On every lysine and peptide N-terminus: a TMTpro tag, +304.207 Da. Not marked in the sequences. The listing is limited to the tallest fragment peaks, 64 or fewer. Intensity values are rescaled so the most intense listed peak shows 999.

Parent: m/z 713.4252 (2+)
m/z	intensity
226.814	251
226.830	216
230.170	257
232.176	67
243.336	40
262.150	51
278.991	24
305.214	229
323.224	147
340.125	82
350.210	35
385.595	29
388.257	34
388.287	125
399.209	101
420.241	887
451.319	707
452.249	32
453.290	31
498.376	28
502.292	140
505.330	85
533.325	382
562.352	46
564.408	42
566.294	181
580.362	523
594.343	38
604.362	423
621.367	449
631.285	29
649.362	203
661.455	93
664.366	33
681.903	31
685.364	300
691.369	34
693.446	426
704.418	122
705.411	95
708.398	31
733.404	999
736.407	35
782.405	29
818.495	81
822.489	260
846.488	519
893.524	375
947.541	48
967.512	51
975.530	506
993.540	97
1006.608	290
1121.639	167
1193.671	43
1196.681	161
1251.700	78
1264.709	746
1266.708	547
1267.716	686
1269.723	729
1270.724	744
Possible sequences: {"DIAEIEK": "secure, 99%"}
Bond coverage: 6 of 6
Protein: DNA polymerase I (polA, Q6MPP6)
Position in protein: 505-511
Organism: Bdellovibrio bacteriovorus
Precursor neutral mass: 1424.836 Da
Order taken from the database: none
What each peak is: y(1) = 451.32, y(2) = 580.36, y(3) = 693.45, y(4) = 822.49, y(5) = 893.52, y(6) = 1006.61, b(1) = 420.24, b(2) = 533.33, b(3) = 604.36, b(4) = 733.40, b(5) = 846.49, b(6) = 975.53, y(2)-H2O = 562.35, a(2) = 505.33, a(4) = 705.41, a(5) = 818.50, a(6) = 947.54, precursor-H2O^2+ = 704.42, tag ion = 305.21

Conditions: The sample was prepared from Bdellovibrio bacteriovorus HD100. Experimental condition: strain: HD100 and K-12 MG1655; material: cell pellet; genotype: wild type; medium: Ca/HEPES buffer. Digestion of the proteins employed trypsin. Instrument = Orbitrap Fusion Lumos.